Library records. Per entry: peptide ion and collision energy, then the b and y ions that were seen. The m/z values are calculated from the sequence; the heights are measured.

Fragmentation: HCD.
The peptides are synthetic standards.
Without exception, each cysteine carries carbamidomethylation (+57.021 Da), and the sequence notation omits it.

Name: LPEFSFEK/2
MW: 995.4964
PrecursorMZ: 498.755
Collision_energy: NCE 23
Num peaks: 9
147.113 2 y1
211.144 5 b2
340.187 2 b3
442.213 100 y7^2+
510.256 2 y4
657.324 5 y5
786.367 14 y6
850.398 2 b7
883.420 20 y7

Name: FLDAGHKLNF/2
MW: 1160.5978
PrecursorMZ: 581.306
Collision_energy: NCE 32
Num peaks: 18
166.086 49 y1
261.160 41 b2
280.129 11 y2
358.198 10 y6^2+
376.187 48 b3
393.716 18 y7^2+
451.230 32 y8^2+
498.767 20 b9^2+
507.772 42 y9^2+
521.308 37 y4
641.304 12 b6
658.367 21 y5
715.389 38 y6
769.399 28 b7
786.426 34 y7
882.483 22 b8
901.453 100 y8
1014.537 21 y9

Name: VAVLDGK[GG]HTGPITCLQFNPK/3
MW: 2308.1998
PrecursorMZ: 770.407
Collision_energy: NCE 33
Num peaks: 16
147.113 19 y1
171.113 100 b2
244.166 58 y2
270.181 38 b3
358.208 18 y3
505.277 12 y4
633.336 11 y5
746.420 10 y6
756.885 15 y13^2+
906.450 44 y7
963.978 32 y16^2+
1007.498 42 y8
1020.520 26 y17^2+
1217.635 16 y10
1274.656 19 y11
1375.704 15 y12

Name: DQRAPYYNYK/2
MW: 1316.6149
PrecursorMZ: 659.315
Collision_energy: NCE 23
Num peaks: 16
147.113 5 y1
310.176 7 y2
400.194 2 b3
424.219 3 y3
471.231 2 b4
504.730 4 b8^2+
537.772 2 y8^2+
586.262 3 b9^2+
587.282 2 y4
601.801 100 y9^2+
731.347 3 b6
847.398 2 y6
894.410 4 b7
918.436 2 y7
1008.453 6 b8
1171.517 4 b9

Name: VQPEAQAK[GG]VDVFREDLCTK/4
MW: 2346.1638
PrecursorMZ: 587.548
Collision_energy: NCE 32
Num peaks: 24
147.113 12 y1
228.134 47 b2
248.160 14 y2
408.191 13 y3
521.275 15 y4
528.283 3 b13^3+
534.761 3 y8^2+
584.295 24 y9^2+
631.988 6 y15^3+
641.808 24 y10^2+
675.002 3 y16^3+
691.343 35 y11^2+
707.353 100 y17^3+
765.345 3 y6
812.412 21 y12^2+
847.930 43 y13^2+
911.959 14 y14^2+
921.446 4 y7
947.478 62 y15^2+
1011.999 24 y16^2+
1068.514 3 y8
1167.583 5 y9
1282.610 6 y10
1381.678 7 y11

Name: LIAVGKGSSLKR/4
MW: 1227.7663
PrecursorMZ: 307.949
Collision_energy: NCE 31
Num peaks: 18
175.119 31 y1
227.175 3 b2
252.169 2 y4^2+
278.171 2 y8^3+
295.685 2 y5^2+
303.214 12 y2
311.194 5 y9^3+
324.195 10 y6^2+
334.873 2 y10^3+
388.243 18 y7^2+
416.754 75 y8^2+
466.288 28 y9^2+
501.806 25 y10^2+
503.330 11 y4
590.362 15 y5
647.383 100 y6
775.478 5 y7
832.500 28 y8

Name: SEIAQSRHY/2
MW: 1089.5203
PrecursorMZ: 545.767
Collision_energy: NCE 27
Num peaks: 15
182.081 78 y1
217.082 84 b2
319.140 10 y2
330.166 24 b3
381.188 28 y6^2+
401.203 9 b4
437.730 63 y7^2+
455.230 26 b8^2+
502.251 11 y8^2+
562.273 30 y4
690.332 39 y5
761.369 100 y6
772.395 19 b7
874.453 43 y7
909.454 21 b8

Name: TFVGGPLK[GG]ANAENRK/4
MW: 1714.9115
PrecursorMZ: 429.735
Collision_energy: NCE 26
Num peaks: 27
147.113 4 y1
209.132 2 y3^2+
249.123 22 b2
309.172 2 y5^2+
348.192 1 b3
366.193 2 y6^2+
401.712 13 y7^2+
417.257 4 y3
418.902 24 y10^3+
437.909 16 y11^3+
456.916 18 y12^3+
462.235 6 b5
489.939 25 y13^3+
522.781 20 y8^2+
538.962 1 y14^3+
546.299 7 y4
550.298 2 b10^2+
559.287 3 b6
579.323 11 y9^2+
617.337 6 y5
627.849 26 y10^2+
656.360 29 y11^2+
684.871 100 y12^2+
731.379 5 y6
734.405 5 y13^2+
802.417 8 y7
1044.554 2 y8